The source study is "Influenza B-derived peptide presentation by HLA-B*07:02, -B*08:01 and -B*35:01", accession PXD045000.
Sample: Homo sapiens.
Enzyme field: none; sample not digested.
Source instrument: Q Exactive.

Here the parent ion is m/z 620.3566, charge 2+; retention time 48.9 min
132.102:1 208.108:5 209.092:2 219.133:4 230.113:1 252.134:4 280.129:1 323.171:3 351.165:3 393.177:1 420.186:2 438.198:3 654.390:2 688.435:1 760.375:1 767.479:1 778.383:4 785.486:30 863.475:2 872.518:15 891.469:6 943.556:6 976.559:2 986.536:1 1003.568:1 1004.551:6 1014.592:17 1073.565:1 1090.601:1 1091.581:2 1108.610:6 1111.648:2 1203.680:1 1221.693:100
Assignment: QPAASPSRLLSL
ID confidence: secure
Formula: C54H94N16O17; Mass error: +0.3 ppm; Cleavages seen: 8 of 11; Source protein: Hormone-sensitive lipase (LIPE, Q05469); Position in protein: 759-770; Measured neutral mass: 1238.699 Da
Explained peaks:
132.102 y1
219.133 y2
688.435 y6
785.486 y7
872.518 y8
943.556 y9
1014.592 y10
1111.648 y11
1108.610 b11
767.479 y7-18
208.108 b2-18
209.092 b2-17
280.129 b3-17
351.165 b4-17
438.198 b5-17
778.383 b8-17
891.469 b9-17
1003.568 b10-18
1004.551 b10-17
1090.601 b11-18
1091.581 b11-17
230.113 int. AAS
654.390 int. PSRLLS